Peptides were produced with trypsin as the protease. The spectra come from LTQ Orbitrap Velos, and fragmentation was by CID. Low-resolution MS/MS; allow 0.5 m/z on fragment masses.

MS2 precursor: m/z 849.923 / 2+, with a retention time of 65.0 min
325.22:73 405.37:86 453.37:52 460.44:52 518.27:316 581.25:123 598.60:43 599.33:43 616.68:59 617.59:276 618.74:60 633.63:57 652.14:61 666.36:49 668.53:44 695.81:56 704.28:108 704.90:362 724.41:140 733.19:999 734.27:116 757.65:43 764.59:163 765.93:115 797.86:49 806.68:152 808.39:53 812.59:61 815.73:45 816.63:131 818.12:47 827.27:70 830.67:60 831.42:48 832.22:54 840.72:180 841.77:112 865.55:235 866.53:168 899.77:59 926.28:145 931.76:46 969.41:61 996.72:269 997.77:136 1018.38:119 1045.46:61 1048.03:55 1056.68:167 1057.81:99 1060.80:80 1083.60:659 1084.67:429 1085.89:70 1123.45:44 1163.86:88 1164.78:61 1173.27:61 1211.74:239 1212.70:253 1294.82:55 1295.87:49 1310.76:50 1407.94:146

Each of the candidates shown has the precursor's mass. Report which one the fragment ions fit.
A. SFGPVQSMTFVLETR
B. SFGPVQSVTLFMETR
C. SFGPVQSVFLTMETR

Candidate A: SFGPVQSMTFVLETR.

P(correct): 0.99
Interpreted peaks:
733.19,y13^2
1083.60,y9
1084.67,y9 M+1
518.27,y4
617.59,y5
996.72,y8
1211.74,y10
865.55,y7
866.53,y7 M+1
764.59,y6
806.68,y14^2
1407.94,y12
997.77,y8 M+1
816.63,b8-18
1163.86,b11-18
405.37,y3
618.74,y5 M+1
1294.82,b12
460.44,a5
1310.76,y11
1295.87,b12 M+1
598.60,b6-18